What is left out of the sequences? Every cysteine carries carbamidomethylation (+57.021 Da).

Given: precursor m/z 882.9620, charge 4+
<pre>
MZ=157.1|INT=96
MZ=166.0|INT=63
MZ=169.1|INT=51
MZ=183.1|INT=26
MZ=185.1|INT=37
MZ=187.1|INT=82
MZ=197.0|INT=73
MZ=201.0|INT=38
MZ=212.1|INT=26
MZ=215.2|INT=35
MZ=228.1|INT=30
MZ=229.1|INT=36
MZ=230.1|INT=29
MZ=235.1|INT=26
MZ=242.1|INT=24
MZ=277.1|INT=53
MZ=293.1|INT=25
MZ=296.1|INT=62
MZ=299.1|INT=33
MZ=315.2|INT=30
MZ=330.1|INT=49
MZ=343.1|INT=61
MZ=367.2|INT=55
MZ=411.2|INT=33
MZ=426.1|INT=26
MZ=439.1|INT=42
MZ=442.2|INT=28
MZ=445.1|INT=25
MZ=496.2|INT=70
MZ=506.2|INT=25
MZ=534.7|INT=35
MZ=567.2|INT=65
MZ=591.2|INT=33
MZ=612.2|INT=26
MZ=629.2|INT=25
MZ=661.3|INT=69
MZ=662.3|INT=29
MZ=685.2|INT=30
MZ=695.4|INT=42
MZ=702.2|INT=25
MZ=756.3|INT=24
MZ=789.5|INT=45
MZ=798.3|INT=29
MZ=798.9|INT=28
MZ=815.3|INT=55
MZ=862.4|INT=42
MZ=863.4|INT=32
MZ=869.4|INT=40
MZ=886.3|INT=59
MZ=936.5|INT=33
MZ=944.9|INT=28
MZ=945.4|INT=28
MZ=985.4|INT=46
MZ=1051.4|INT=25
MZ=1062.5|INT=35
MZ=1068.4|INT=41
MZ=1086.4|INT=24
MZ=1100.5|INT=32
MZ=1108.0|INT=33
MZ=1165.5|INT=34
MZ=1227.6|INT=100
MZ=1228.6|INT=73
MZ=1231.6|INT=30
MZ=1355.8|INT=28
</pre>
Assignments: 166.0 = y1; 661.3 = y6; 789.5 = y7; 1227.6 = y11; 1355.8 = y12; 798.9 = y15++; 944.9 = y17++; 1051.4 = y19++; 1108.0 = y21++; 1165.5 = y22++; 185.1 = b2; 629.2 = b6; 815.3 = b8; 886.3 = b9; 985.4 = b10; 1086.4 = b11; 612.2 = b6-NH3; 798.3 = b8-NH3; 1068.4 = b11-H2O; 157.1 = a2; 662.3 = y6 M+1; 1228.6 = y11 M+1
Match: AISNNEADAVTLDGGLVYEAGLKPNNLKPVVAEF (confidence 0.99)
Mods: none | Formula: C157H250N40O52 | Mass error: +1.2 ppm | Matched intensity: 38% | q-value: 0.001 | Measured neutral mass: 3527.819 Da | Residues the ladder does not order: A1-I2, S3-E6, A7-D8, L16-V17, Y18-E19, A20-L22, P24-L27, P29-E33

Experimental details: Protein cleavage by trypsin. Ions fragmented via HCD. Fragment m/z values are accurate only to about 0.5.